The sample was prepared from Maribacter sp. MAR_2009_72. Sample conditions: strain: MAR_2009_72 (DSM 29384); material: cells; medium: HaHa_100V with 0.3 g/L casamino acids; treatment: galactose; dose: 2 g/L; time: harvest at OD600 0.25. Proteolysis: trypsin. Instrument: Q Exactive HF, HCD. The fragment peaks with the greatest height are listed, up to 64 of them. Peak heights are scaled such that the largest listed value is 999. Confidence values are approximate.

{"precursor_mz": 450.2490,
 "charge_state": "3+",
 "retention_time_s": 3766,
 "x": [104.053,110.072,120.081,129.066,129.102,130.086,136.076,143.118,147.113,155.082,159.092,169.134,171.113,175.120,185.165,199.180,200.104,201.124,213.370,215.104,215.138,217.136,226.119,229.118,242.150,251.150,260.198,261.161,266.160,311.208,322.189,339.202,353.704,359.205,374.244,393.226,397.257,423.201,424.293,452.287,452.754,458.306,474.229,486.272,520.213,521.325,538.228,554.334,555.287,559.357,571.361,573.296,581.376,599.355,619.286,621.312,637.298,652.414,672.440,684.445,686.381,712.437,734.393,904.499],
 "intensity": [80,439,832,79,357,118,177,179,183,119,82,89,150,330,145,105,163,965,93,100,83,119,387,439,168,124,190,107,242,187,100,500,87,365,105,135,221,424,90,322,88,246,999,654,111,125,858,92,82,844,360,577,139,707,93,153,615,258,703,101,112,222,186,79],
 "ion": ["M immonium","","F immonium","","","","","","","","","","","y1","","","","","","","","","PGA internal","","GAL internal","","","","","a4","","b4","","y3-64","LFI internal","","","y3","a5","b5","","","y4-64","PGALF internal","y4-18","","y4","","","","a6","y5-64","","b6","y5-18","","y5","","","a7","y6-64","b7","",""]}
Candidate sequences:
1) LPGALFIVDTM(ox)R (0.99)
Mods: oxidation on M11 | Formula: C61H101N15O17S | Matched intensity: 52%